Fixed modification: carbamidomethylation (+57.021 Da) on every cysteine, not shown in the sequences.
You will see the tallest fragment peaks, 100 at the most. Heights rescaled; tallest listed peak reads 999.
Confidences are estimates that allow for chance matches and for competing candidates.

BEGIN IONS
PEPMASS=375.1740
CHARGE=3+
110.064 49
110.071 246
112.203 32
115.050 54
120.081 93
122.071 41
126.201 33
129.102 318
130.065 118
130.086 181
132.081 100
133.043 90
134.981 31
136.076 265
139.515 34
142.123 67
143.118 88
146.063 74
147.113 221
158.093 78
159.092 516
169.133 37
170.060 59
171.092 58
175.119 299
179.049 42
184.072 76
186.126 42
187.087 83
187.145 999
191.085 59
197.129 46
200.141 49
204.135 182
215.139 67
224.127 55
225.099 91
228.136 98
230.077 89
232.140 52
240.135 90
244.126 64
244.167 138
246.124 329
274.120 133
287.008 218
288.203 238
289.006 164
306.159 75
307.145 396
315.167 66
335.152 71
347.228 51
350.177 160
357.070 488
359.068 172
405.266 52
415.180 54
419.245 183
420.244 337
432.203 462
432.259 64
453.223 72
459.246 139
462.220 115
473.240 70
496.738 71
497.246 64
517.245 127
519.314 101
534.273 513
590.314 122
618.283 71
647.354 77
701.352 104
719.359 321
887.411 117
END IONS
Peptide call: MSWEKEEGK, probability 0.99
Modified residues: none | Elemental formula: C48H74N12O17S | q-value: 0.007 | Neutral mass: 1122.500 Da
Peak identities:
- 159.092: imm(W)
- 719.359: y6
- 129.102: y1-H2O
- 147.113: y1
- 204.135: y2
- 130.086: y1-NH3
- 590.314: y5
- 462.220: y4
- 701.352: y6-H2O
- 453.223: y7++
- 496.738: y8++
- 315.167: y3-H2O
- 191.085: a2
- 186.126: y2-H2O

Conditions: The material is from Homo sapiens. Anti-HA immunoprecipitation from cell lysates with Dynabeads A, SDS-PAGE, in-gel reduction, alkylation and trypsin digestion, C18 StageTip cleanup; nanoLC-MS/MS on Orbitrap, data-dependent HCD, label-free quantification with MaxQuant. The sample: strain: HTR-8/SVneo; material: cell lysate; treatment: anti-HA immunoprecipitation; extract: anti-HA immunoprecipitate, in-gel tryptic digest. Proteins were digested with trypsin. Source instrument: Orbitrap Eclipse. The peak lists were processed by MaxQuant, which moves fragments of known charge to their 1+ m/z.